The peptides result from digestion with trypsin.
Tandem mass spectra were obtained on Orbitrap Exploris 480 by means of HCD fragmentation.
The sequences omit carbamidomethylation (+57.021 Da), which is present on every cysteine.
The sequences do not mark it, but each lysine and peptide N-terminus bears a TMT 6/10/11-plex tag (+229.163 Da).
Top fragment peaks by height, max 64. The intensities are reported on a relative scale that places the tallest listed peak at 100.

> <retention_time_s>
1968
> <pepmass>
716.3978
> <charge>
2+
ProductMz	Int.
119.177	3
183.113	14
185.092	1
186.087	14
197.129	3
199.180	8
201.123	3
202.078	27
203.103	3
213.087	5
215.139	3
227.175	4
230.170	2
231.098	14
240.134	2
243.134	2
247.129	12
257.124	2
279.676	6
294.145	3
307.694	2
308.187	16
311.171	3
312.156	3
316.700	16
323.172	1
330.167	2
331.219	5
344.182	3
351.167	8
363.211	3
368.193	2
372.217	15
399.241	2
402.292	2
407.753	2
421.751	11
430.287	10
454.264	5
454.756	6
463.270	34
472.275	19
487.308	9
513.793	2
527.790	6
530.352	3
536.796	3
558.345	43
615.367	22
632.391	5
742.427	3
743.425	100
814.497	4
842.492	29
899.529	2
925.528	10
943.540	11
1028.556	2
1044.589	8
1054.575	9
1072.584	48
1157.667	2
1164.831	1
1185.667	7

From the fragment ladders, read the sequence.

The precursor appears at m/z 716.3978 with charge 2+; its neutral mass is 1430.781 Da.

b fragments, read from the N-terminus, starting with one proton (1.007):
b1 331.219: +330.212 = T with the terminal +229.16
b2 430.287: +99.068 = V
b3 487.308: +57.021 = G
b4 558.345: +71.037 = A
b5 615.367: +57.022 = G
b6 743.425: +128.058 = Q
b7 842.492: +99.067 = V
b8 943.540: +101.048 = T
b9 1072.584: +129.044 = E
b10 1185.667: +113.083 = L/I
Difference between MH+ less water and the last b ion: 228.11 = a gap that could be D + L/I, or E + V, or M + P

These singly charged ions give only part of the sequence: TVGAGQVTEL(228.11 Da). L stands for leucine or isoleucine, which have the same mass.

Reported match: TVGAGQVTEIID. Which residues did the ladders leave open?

The gap of 228.11 is ID, calculated 228.111.
Calculated mass 1430.782 Da; observed 1430.781 Da.

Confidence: 99%
Assigned peaks: 183.11 = int. VT-H2O; 186.09 = int. GQ; 199.18 = int. II-CO; 201.12 = int. VT; 203.10 = int. TE-CO; 213.09 = int. TE-H2O; 215.14 = int. EI-CO; 227.18 = int. II; 230.17 = cleaved tag; 231.10 = int. TE; 243.13 = int. EI; 247.13 = y2; 257.12 = int. AGQ; 312.16 = int. VTE-H2O; 330.17 = int. VTE; 331.22 = b1; 344.18 = int. TEI; 402.29 = a2; 430.29 = b2; 487.31 = b3; 530.35 = a4; 558.35 = b4; 615.37 = b5; 743.43 = b6; 814.50 = a7; 842.49 = b7; 925.53 = b8-H2O; 943.54 = b8; 1044.59 = a9; 1054.58 = b9-H2O; 1072.58 = b9; 1157.67 = a10; 1185.67 = b10